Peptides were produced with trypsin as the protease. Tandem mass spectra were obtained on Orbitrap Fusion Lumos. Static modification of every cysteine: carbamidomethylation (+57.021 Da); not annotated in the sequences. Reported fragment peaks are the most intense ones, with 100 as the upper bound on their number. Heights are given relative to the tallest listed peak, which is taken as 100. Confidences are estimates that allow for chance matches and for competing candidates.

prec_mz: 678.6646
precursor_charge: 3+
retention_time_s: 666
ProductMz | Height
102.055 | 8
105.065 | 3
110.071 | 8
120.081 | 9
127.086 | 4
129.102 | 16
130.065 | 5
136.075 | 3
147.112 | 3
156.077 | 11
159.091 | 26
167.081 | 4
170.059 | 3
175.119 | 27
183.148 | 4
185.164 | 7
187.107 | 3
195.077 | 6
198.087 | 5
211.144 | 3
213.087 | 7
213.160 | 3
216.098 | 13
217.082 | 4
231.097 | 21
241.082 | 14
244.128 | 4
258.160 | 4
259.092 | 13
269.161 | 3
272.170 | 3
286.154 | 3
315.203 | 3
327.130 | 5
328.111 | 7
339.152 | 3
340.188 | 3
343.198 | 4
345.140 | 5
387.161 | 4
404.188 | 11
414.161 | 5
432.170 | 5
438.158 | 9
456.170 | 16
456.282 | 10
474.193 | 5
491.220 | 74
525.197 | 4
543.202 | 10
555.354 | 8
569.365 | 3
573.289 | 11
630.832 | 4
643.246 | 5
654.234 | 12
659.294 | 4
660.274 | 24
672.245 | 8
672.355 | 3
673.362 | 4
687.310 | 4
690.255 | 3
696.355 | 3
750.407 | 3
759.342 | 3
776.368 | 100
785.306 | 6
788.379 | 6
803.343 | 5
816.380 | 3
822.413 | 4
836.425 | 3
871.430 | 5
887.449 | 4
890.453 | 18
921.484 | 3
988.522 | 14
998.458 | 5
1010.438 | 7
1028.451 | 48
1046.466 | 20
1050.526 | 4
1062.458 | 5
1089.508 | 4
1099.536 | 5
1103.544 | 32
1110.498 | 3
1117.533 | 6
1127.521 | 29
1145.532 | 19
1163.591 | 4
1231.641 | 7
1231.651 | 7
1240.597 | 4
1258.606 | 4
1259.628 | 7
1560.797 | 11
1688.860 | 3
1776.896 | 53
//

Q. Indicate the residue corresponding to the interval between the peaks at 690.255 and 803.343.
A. Spacing 113.088 -> leucine or isoleucine (L/I), residue mass 113.084.

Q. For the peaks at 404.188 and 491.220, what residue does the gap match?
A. Taking the difference yields 87.032, in agreement with serine (S), residue mass 87.032.

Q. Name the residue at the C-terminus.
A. R, that is, arginine.

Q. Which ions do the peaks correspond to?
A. y_1 +R = 175.119; y_3 +ND = 404.188; y_4 +S = 491.220; y_5++ +W = 339.152; y_6 +V = 776.368; y_8 +VL = 988.522; y_9 +D = 1103.544; y_10 +K = 1231.641; y_13 +SEI = 1560.797; y_14 +Q = 1688.860; b_2 +EE = 259.092; b_6 = 690.255; b_7 +I = 803.343; b_9 +KD = 1046.466; b_10 +V = 1145.532; b_11 +L = 1258.606; y_3-NH3 = 387.161; y_4-NH3 = 474.193; y_5-H2O = 659.294; y_5-NH3 = 660.274; y_6-NH3 = 759.342; y_7-H2O = 871.430; y_14-NH3++ = 836.425; b_2-H2O = 241.082; b_3-H2O = 328.111; b_4-H2O = 456.170; b_5-H2O = 543.202; b_6-H2O = 672.245; b_9-H2O = 1028.451; b_10-H2O = 1127.521; b_11-H2O = 1240.597; a_1 = 102.055; a_2 = 231.097; a_10 = 1117.533; int. VL-CO = 185.164; int. SQ-H2O = 198.087; int. VL = 213.160; int. SQ = 216.098; int. ES = 217.082; int. KD = 244.128; int. VW-CO = 258.160; int. VW = 286.154; int. ESQ-H2O = 327.130; int. KDV = 343.198; int. ESQ = 345.140; int. ESQS = 432.170; int. IKDV = 456.282; imm. W = 159.091

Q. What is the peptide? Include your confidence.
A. EESQSEIKDVLVWSNDR [0.99]